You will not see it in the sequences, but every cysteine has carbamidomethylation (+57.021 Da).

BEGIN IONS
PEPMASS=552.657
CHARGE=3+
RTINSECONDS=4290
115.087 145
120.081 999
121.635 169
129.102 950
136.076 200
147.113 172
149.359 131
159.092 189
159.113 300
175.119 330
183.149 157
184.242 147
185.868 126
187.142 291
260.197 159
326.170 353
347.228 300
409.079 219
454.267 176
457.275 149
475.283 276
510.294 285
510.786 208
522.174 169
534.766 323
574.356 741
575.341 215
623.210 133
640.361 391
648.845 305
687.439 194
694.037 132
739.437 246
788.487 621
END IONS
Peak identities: 147.113 = y1 | 260.197 = y2 | 347.228 = y3 | 475.283 = y4 | 574.356 = y5 | 687.439 = y6 | 788.487 = y7 | 640.361 = b6 | 739.437 = b7 | 129.102 = y1-H2O | 457.275 = y4-H2O | 159.113 = a2 | 326.170 = int(PLD) | 454.267 = int(KPLD)
First choice: SVKPLDVETIVQSLK (prob. 0.99)
PTMs: none
Molecular formula: C74H130N18O24
Explained intensity: 51%
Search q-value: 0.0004
Protein match: Pyruvate dehydrogenase E1 component subunit beta (ASPBRDRAFT_119327, A0A1L9UUK3)
Taxon: Aspergillus brasiliensis
Order not fixed by the main ion series: S1-D6

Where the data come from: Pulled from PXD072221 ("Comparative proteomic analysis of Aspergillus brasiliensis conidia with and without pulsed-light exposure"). The sample material stems from Aspergillus brasiliensis CBS 101740. The sample: strain: CBS 101740; material: conidia; treatment: pulsed light; dose: 1.24 J/cm2. Digestion enzyme: trypsin. The peptides were measured on Q Exactive HF.